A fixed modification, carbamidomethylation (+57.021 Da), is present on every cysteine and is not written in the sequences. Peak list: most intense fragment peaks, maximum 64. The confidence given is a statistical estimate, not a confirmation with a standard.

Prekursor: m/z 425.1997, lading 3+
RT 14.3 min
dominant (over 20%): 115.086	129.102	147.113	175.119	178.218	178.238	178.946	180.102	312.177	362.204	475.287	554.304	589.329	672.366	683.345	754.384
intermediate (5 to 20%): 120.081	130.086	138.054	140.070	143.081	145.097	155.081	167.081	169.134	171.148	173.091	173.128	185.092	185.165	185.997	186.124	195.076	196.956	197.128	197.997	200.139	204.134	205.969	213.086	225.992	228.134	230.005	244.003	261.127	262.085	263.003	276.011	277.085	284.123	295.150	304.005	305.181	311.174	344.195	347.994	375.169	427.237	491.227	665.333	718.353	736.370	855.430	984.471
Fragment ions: 175.119 = y1 +R | 312.177 = y2 +H | 554.304 = y4 +EL | 683.345 = y5 +E | 754.384 = y6 +A | 855.430 = y7 +T | 984.471 = y8 +E | 143.081 = b2 +AA | 295.150 = y2-NH3 | 665.333 = y5-H2O | 736.370 = y6-H2O | 115.086 = a2
Peptide call: AAM(ox)ETAEELHR (0.99)
Apparently also in the isolation window: LM(ox)NLGTGK/2 at m/z 425.23, with 147.113 = y1 | 204.134 = y2 | 261.127 = b2 | 305.181 = y3 | 362.204 = y4 | 375.169 = b3 | 475.287 = y5 | 589.329 = y6

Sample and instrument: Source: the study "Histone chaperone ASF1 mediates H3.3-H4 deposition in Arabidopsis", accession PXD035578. In terms of species, the sample is from Arabidopsis thaliana. Recorded for this sample: strain: Col-0; method: IP-MS, 140 min gradient, Orbitrap. Proteins were cut into peptides with trypsin. Peptides were fragmented with HCD.